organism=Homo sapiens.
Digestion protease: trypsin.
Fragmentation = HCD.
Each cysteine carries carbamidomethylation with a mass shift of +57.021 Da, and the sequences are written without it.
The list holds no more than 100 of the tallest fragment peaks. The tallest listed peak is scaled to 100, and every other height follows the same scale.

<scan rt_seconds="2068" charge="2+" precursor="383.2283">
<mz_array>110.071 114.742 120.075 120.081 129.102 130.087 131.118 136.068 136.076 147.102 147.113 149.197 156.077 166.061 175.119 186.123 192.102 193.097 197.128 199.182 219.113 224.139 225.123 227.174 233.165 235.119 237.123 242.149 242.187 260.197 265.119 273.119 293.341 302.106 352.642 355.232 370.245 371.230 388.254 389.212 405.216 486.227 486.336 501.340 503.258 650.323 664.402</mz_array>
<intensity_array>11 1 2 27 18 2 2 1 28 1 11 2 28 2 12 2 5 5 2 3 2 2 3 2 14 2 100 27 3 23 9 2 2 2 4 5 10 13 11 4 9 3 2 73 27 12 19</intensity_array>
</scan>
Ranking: {"TYLQLK": 0.80, "TYIQLK": 0.15}
These differ only by I and L, which have the same mass.
Precursor neutral mass: 764.442 Da
Annotated peaks (first sequence):
237.12 → a(2)
501.34 → y(4)
136.08 → imm Y
242.15 → int LQ
260.20 → y(2)
664.40 → y(5)
129.10 → y(1)-H2O
371.23 → y(3)-NH3
147.11 → y(1)
388.25 → y(3)
370.25 → y(3)-H2O
265.12 → b(2)
405.22 → int YLQ
355.23 → int LQL
242.19 → y(2)-H2O
130.09 → y(1)-NH3